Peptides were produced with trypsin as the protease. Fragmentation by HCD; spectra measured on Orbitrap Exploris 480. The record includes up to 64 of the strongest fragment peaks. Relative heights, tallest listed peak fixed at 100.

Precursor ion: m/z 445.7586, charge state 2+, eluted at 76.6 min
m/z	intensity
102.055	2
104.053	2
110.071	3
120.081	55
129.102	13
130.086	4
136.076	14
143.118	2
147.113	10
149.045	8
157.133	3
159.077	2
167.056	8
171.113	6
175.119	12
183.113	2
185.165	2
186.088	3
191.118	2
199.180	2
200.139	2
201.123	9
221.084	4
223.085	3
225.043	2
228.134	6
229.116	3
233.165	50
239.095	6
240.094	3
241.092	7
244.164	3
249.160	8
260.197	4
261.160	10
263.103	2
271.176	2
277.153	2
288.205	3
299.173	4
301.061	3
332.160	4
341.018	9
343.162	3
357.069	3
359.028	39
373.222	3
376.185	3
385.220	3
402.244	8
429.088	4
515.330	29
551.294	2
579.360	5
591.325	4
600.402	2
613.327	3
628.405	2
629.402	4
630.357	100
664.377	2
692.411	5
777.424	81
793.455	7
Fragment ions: 175.119 -> y1 +R, 288.205 -> y2 +L, 402.244 -> y3 +N, 515.330 -> y4 +I, 630.357 -> y5 +D, 777.424 -> y6 +F, 261.160 -> b2 +IF, 376.185 -> b3 +D, 271.176 -> y2-NH3, 385.220 -> y3-NH3, 613.327 -> y5-NH3, 233.165 -> a2, 200.139 -> internal-IN-CO, 228.134 -> internal-IN, 263.103 -> internal-FD, 343.162 -> internal-DIN, 120.081 -> immonium F
Top hit: IFDINLR
Conf.: 98%
Elemental formula: C41H67N11O11
Calculated mass: 889.5022 Da
Observed mass: 889.503 Da
Residues whose order the peaks leave open: none